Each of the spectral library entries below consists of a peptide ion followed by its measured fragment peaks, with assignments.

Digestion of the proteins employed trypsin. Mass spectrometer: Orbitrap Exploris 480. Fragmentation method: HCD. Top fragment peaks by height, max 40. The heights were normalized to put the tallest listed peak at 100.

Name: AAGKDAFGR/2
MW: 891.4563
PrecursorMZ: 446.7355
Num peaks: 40
110.071 9
115.087 11 a(2)
120.081 3 imm F
129.102 46
130.086 6
136.076 8
143.081 7 b(2)
147.112 13
149.045 26
150.045 8
158.092 4 y(1)-NH3
167.055 21
168.056 6
173.129 3
175.119 15 y(1)
178.053 13
186.123 13
201.123 4
223.063 7
225.042 10
229.128 3
244.165 15
325.986 5
341.017 13
342.018 30
343.015 19
343.998 4
347.187 4 y(6)^2
359.028 44
360.029 100
361.026 63
375.697 8 y(7)^2
379.209 4 y(3)
384.222 4
411.218 8 y(8)^2
430.088 5
450.245 12 y(4)
565.272 23 y(5)
750.388 12 y(7)
751.378 4
Conf.: firm, 99%

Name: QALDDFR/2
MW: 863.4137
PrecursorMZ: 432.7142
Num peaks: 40
110.071 13
112.087 8 imm R-NH3
120.080 100 imm F
129.102 47
130.086 17
133.042 8
136.075 99
143.117 8
147.112 33
154.097 15
155.081 16
157.133 7
158.092 7 y(1)-NH3
159.076 8
173.128 10
175.119 44 y(1)
182.092 12 b(2)-H2O
187.144 11
191.118 11
193.097 53
197.128 9
201.123 11
207.112 11
210.949 8
215.138 9
244.165 26
261.123 8
296.105 18
322.186 56 y(2)
437.213 12 y(3)
458.769 8
525.228 8 b(5)-H2O
528.802 8
529.297 8
537.802 26
552.239 21 y(4)
602.305 10
650.362 9
665.324 13 y(5)
685.368 14
Conf.: firm, 99%

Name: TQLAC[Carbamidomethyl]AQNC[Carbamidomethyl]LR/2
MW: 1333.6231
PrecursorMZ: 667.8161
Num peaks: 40
110.071 15
119.081 42
120.081 10
129.102 52
130.086 10
131.117 11
133.042 10 imm C(cam)
136.075 38
147.112 24
159.076 11
173.092 12
173.128 12
175.119 48 y(1)
178.053 41
195.075 21
201.123 14
210.025 10
212.102 12 b(2)-H2O
216.097 13
230.113 100 b(2)
244.164 20
262.056 15
268.165 10
339.203 17
343.196 20 b(3)
448.249 39
474.245 17
551.282 21
569.291 18
658.328 18
690.331 14 y(5)
761.369 28 y(6)
886.424 35
921.399 45 y(7)
978.485 11
992.435 72 y(8)
1021.558 12
1092.538 10
1105.519 66 y(9)
1203.558 11
Conf.: firm, 99%

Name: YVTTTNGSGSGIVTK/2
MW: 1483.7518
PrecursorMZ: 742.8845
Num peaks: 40
129.102 17 y(1)-H2O
130.086 11 y(1)-NH3
136.075 77 imm Y
147.112 12 y(1)
157.097 7
175.108 10 internal TT-CO
185.092 17 internal TT-H2O
201.123 6 internal VT
203.101 9 internal TT
203.123 7
235.144 100 a(2)
248.160 19 y(2)
263.139 45 b(2)
286.138 7
346.177 6 b(3)-H2O
347.228 18 y(3)
364.186 11 b(3)
447.225 5 b(4)-H2O
471.258 6
501.767 5 y(11)-H2O^2
517.336 5 y(5)
530.277 5
542.329 10
593.811 5
661.388 17 y(7)
677.874 13
678.375 18
693.356 10
733.417 11
748.425 10 y(8)
805.439 27 y(9)
881.428 7
902.466 5
919.482 27 y(10)
924.494 5
1020.531 30 y(11)
1041.462 8
1121.578 20 y(12)
1142.529 6
1222.625 35 y(13)
Conf.: firm, 99%

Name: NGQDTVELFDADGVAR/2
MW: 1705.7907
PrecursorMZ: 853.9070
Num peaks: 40
110.070 43
120.080 24 imm F
129.101 40
130.085 14
136.075 34
143.117 29 internal VA-CO
147.112 29
171.112 23 internal VA
175.118 24 y(1)
187.143 14
201.123 14 internal TV
234.144 16
242.150 18
245.073 13
283.102 19 b(3)-NH3
286.138 27
300.126 19 b(3)
306.153 17
348.185 43
402.243 50 y(4)
461.270 23
528.319 15
588.304 40 y(6)
647.366 26
692.335 24
702.876 15
703.330 25 y(7)
720.322 28
850.397 55 y(8)
963.480 48 y(9)
988.574 100
1074.510 15 y(10)-H2O
1092.521 85 y(10)
1125.633 17
1134.550 27
1191.589 35 y(11)
1247.626 18
1292.634 23 y(12)
1293.692 40
1407.673 35 y(13)
Conf.: firm, 99%